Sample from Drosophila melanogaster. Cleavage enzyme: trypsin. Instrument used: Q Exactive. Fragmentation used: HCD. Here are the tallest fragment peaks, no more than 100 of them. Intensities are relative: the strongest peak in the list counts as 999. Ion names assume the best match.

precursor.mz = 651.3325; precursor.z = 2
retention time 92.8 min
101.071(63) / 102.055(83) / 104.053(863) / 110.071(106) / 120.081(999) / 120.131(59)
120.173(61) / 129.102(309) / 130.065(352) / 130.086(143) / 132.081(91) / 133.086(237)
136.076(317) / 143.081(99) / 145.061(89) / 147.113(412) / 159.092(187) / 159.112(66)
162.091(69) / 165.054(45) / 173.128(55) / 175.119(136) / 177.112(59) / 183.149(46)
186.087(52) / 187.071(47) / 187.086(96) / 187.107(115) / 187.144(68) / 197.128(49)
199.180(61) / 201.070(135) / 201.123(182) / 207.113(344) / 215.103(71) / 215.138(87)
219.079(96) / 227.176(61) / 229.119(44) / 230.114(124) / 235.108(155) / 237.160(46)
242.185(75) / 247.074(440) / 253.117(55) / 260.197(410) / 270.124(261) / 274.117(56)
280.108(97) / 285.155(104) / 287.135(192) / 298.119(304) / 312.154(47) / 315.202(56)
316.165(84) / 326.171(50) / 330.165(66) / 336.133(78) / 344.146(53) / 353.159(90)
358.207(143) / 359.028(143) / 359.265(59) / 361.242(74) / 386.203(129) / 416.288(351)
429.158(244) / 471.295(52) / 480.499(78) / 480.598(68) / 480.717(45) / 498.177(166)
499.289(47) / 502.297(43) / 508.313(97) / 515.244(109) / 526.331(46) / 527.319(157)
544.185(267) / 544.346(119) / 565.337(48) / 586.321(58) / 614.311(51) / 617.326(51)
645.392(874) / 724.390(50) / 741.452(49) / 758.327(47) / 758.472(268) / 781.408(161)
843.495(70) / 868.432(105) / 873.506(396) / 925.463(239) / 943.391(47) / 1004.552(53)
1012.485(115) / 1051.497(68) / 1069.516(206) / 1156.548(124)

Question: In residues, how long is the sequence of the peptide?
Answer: It contains 11 residues.

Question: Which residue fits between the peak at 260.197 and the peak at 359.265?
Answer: The distance between the peaks is 99.068, which fits the residue mass of valine (V), 99.068.

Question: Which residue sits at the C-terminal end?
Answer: Lysine, written K.

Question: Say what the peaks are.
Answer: 147.113 (y1 +K), 260.197 (y2 +L), 359.265 (y3 +V), 416.288 (y4 +G), 544.346 (y5 +Q), 645.392 (y6 +T), 758.472 (y7 +I), 873.506 (y8 +D), 1004.552 (y9 +M), 298.119 (b2 +[Gln->pyro-Glu]-QW), 429.158 (b3 +M), 544.185 (b4 +D), 758.327 (b6 +IT), 943.391 (b8 +QG), 129.102 (y1-H2O), 130.086 (y1-NH3), 242.185 (y2-H2O), 527.319 (y5-NH3), 741.452 (y7-NH3), 280.108 (b2-H2O), 270.124 (a2), 285.155 (int QGV), 287.135 (int TQG), 312.154 (int DIT-H2O), 330.165 (int DIT), 386.203 (int TQGV), 101.071 (Imm-Q), 104.053 (Imm-M), 159.092 (Imm-W)

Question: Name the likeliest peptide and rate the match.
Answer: [Gln->pyro-Glu]-QWMDITQGVLK
Reliability: 0.99

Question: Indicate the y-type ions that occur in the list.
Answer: y1, y2, y3, y4, y5, y6, y7, y8 and y9.